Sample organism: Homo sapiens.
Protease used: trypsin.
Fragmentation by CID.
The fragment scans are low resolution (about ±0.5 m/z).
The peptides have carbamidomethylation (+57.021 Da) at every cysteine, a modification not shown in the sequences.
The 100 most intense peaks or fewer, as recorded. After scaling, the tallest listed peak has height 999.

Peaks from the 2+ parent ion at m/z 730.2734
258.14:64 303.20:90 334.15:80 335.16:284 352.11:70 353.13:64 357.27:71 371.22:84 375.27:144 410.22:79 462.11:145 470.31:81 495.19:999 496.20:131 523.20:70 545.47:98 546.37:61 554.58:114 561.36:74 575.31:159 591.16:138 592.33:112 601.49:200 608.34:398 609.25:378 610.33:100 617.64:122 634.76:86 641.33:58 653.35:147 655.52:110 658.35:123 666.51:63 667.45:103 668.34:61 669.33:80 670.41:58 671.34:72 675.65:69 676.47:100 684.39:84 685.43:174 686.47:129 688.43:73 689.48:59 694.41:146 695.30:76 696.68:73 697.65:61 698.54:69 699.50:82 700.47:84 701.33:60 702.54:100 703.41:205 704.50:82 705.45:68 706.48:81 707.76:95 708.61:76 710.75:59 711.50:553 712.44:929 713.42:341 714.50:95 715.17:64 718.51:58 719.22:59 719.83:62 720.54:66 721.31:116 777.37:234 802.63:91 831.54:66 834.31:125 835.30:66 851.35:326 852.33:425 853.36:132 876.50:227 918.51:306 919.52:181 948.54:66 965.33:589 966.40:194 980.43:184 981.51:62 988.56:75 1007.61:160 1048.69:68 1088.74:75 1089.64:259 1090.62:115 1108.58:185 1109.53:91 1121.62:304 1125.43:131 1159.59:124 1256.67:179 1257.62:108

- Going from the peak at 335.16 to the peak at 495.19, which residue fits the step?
  The observed gap, 160.03, agrees with the residue mass of cysteine (C) with carbamidomethylation, 160.03.

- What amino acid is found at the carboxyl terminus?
  Arginine (R)

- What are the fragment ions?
  - y2, 335.16
- y3, 495.19
- y4, 608.34
- y6, 851.35
- y7, 980.43
- y8, 1108.58
- y9++, 634.76
- b2, 352.11
- b6, 852.33
- b7, 965.33
- b8, 1125.43
- b2-H2O, 334.15
- b3-H2O, 462.11
- b4-H2O, 591.16
- b5-H2O, 719.22
- b6-H2O or y6-NH3, 834.31
- precursor-H2O++, 721.31
- y3 isotope, 496.20
- b6 isotope, 853.36
- b7 isotope, 966.40
- y7 isotope, 981.51
- y8 isotope, 1109.53

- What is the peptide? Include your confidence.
  [Formyl]-YCQEQDLCCR
Confidence in the match: 85%